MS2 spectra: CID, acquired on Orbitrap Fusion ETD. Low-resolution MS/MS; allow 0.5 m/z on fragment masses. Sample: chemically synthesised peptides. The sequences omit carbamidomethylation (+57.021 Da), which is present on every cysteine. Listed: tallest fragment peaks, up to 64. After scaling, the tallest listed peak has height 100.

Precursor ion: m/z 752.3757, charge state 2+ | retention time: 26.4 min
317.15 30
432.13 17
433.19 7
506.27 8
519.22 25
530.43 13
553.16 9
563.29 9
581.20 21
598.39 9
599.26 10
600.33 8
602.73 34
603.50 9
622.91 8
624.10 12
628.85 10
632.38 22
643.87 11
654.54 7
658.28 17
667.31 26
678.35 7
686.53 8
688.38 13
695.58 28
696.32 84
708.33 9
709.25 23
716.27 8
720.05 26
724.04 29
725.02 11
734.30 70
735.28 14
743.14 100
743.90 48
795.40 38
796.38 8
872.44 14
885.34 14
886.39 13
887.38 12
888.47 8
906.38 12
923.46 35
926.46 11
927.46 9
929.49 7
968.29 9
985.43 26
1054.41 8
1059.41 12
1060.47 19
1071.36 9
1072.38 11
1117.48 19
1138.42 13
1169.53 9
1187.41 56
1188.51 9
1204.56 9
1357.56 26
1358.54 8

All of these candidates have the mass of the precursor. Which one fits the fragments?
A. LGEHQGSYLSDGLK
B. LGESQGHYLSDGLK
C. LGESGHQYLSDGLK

C.

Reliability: secure, 99%
Peak identities: parent-H2O²⁺ = 743.14, y13²⁺ = 696.32, b11 = 1187.41, y7 = 795.40, y8 = 923.46, y11²⁺ = 602.73, y3 = 317.15, b9 = 985.43, y12²⁺ = 667.31, b13 = 1357.56, y5 = 519.22, b7 = 709.25, y6 = 632.38, b6 = 581.20, y10 = 1117.48, y9 = 1060.47, y4 = 432.13, b8 = 872.44, y8-NH3 = 906.38, b10 = 1072.38, b9-NH3 = 968.29, y11 = 1204.56, b11 isotope = 1188.51, b11-H2O = 1169.53, a6 = 553.16, b6-H2O = 563.29, b12²⁺ = 622.91, b13 isotope = 1358.54, y7 isotope = 796.38, b10-H2O = 1054.41, y4 isotope = 433.19